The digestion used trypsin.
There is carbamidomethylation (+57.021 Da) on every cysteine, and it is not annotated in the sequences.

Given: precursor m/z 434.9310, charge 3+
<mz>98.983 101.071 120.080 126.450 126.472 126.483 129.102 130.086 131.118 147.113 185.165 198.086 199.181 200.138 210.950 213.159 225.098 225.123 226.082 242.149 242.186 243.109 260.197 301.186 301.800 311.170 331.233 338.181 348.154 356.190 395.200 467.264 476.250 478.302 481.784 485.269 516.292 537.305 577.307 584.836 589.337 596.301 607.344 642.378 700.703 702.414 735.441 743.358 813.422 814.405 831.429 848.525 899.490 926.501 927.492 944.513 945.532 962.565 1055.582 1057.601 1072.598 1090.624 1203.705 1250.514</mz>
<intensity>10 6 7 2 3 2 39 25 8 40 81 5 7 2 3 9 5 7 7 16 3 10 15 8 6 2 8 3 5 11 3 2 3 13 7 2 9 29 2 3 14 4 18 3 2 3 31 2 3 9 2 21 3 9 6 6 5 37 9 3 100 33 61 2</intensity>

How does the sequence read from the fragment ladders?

The precursor is at m/z 434.9310, its charge is 3+, and its neutral mass is 1301.771 Da.

The y series is read from the C-terminus and starts from water plus a proton (19.018):
y1 147.113: +128.095 = K
y2 260.197: +113.084 = L/I
y3 331.233: +71.036 = A
y4 478.302: +147.069 = F
y5 607.344: +129.042 = E
y6 735.441: +128.097 = K
y7 848.525: +113.084 = L/I
y8 962.565: +114.040 = N
y9 1090.624: +128.059 = Q
y10 1203.705: +113.081 = L/I
Delta mass, final y ion to intact peptide (MH+): 99.07 = V

VIQNLKEFALK matches; calculated mass 1301.771 Da. The mass differences alone cannot distinguish L from I.

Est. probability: 99%
Fragment matches: immonium Q 101.07, immonium F 120.08, y1-H2O+ 129.10, y1-NH3+ 130.09, y1+ 147.11, a2+ 185.17, b2+ 213.16, int. IQ 242.15, y2-H2O+ 242.19, int. QN 243.11, y2+ 260.20, y3+ 331.23, int. EFA 348.15, int. IQN 356.19, int. KEFA 476.25, y4+ 478.30, y8++ 481.78, int. NLKE 485.27, y9-NH3++ 537.31, y5-H2O+ 589.34, y5+ 607.34, y6+ 735.44, y7+ 848.53, y8-NH3+ 945.53, y8+ 962.57, y9+ 1090.62, y10+ 1203.71